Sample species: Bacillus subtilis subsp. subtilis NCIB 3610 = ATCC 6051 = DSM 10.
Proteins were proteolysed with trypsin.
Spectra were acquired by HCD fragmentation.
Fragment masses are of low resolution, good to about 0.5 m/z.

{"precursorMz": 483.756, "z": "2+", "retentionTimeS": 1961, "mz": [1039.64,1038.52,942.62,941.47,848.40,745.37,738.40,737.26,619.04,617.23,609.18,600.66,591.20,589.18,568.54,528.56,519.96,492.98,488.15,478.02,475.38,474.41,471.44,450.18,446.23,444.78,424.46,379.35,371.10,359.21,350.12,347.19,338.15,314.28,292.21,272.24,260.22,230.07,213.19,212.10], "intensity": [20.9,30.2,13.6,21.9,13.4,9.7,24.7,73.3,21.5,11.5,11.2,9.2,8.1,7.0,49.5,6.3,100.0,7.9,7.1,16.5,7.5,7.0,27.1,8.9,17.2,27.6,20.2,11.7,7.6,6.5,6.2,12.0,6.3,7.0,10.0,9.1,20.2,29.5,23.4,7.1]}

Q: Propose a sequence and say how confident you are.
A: TQGAYWLK, 0.99

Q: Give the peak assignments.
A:
212.10,b2-H2O
213.19,b2-NH3
230.07,b2
260.22,y2
446.23,y3
609.18,y4
737.26,y6
738.40,y6 M+1
848.40,y7-NH3

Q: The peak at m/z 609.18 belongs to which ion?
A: Peak m/z 609.18 -> y4: the last 4 residues (YWLK), charge 1+.

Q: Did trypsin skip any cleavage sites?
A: None.

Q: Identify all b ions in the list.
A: b2.

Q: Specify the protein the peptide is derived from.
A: Plipastatin synthase subunit C (ppsC, P39847), residues 1233 to 1240.